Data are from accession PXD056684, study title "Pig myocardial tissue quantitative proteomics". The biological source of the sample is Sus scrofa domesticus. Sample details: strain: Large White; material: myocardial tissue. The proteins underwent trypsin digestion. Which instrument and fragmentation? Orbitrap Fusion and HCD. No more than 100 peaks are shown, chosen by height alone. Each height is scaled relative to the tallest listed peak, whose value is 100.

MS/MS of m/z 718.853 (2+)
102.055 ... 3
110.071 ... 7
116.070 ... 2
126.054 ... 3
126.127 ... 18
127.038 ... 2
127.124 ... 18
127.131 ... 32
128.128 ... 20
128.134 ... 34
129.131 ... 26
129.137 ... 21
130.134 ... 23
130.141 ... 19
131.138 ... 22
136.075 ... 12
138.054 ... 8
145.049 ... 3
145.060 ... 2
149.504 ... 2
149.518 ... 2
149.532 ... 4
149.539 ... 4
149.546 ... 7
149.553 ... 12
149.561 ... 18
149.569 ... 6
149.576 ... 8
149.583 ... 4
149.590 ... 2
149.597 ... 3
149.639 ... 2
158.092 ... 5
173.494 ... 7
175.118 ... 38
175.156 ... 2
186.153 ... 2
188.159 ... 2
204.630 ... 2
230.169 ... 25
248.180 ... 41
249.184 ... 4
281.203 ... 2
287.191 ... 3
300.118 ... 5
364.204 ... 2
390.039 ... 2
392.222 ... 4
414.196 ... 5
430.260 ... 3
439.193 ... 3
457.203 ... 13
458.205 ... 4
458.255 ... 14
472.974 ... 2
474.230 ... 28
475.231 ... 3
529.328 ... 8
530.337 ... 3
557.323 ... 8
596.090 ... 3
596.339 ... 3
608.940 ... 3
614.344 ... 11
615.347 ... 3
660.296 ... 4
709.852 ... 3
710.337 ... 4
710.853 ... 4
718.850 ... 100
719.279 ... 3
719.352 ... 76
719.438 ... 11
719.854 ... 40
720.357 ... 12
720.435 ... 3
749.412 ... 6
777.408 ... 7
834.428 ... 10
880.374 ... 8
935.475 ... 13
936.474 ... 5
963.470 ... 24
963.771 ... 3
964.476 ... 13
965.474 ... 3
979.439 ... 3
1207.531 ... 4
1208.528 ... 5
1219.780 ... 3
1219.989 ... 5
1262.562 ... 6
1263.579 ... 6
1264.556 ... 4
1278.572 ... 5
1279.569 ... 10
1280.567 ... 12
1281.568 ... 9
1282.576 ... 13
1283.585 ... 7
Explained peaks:
102.055 imm(E)
126.127 tag reporter
127.124 tag reporter
127.131 tag reporter
128.128 tag reporter
128.134 tag reporter
129.131 tag reporter
129.137 tag reporter
130.134 tag reporter
130.141 tag reporter
131.138 tag reporter
136.075 imm(Y)
158.092 y1-NH3
175.118 y1
230.169 intact tag
287.191 b1
300.118 int(PSD)
430.260 a3
457.203 y4-NH3
458.205 y4-NH3 isotope
458.255 b3
474.230 y4
475.231 y4 isotope
529.328 a4
557.323 b4
596.339 b5-H2O
614.344 b5
615.347 b5 isotope
660.296 y6
709.852 p-H2O^2
710.337 p-NH3^2
718.850 p^2
719.352 p^2 isotope
719.854 p^2 2nd isotope
720.357 p^2 3rd isotope
749.412 a6
777.408 b6
834.428 b7
880.374 y8
935.475 a8
936.474 a8 isotope
963.470 b8
964.476 b8 isotope
965.474 b8 2nd isotope
979.439 y9
Best candidate: (tmt)-GGNVGYGEPSDR
Confidence in the match: confident, 99%
Modifications: a TMT 6/10/11-plex tag on the N-terminus | Formula: C57[13C]4H94N17[15N]O22 | Monoisotopic mass: 1435.6895 Da | Cleavages seen: 8 of 11 | Order not fixed by the main ion series: G2-N3, P9-D11